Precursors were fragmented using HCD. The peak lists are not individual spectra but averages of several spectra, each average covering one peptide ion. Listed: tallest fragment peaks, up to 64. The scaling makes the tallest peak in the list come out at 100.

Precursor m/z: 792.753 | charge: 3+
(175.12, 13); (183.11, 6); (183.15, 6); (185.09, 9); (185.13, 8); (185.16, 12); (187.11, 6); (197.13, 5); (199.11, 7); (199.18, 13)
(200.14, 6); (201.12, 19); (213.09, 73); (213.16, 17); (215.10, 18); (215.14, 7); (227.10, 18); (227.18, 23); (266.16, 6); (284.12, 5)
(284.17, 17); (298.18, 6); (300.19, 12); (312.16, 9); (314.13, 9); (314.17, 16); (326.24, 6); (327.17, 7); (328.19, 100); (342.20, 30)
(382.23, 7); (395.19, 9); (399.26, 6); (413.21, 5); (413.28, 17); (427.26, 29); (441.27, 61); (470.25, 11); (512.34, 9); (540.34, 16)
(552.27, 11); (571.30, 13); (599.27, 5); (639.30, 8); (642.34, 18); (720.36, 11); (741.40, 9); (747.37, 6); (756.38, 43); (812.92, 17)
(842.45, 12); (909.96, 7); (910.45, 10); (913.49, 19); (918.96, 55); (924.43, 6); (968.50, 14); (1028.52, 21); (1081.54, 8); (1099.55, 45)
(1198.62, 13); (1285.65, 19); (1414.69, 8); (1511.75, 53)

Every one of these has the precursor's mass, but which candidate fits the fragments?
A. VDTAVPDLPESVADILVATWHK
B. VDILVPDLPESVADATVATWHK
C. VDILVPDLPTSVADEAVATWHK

B, that is, VDILVPDLPESVADATVATWHK.

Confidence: high
Marked peaks: internal TV-H2O = 183.11 | internal PD-CO = 185.09 | internal LV-CO = 185.16 | a2 = 187.11 | internal VP = 197.13 | internal PE-CO = 199.11 | internal IL-CO = 199.18 | internal TV = 201.12 | internal PD = 213.09 | internal LV = 213.16 | b2 = 215.10 | internal PE = 227.10 | internal IL = 227.18 | y2-H2O = 266.16 | y2 = 284.17 | a3 = 300.19 | internal VPD = 312.16 | internal PES = 314.13 | internal ILV = 326.24 | b3 = 328.19 | internal DIL = 342.20 | internal PESV = 413.21 | a4 = 413.28 | b4 = 441.27 | y3 = 470.25 | a5 = 512.34 | b5 = 540.34 | internal PDLPE = 552.27 | y4 = 571.30 | internal PESVAD = 599.27 | internal PDLPES = 639.30 | y5 = 642.34 | y6 = 741.40 | y14-H2O^2 = 747.37 | y14^2 = 756.38 | y15^2 = 812.92 | y7 = 842.45 | y17-H2O^2 = 909.96 | y17-NH3^2 = 910.45 | y8 = 913.49 | y17^2 = 918.96 | y18^2 = 968.50 | y9 = 1028.52 | y10 = 1099.55 | y11 = 1198.62 | y12 = 1285.65 | y13 = 1414.69 | y14 = 1511.75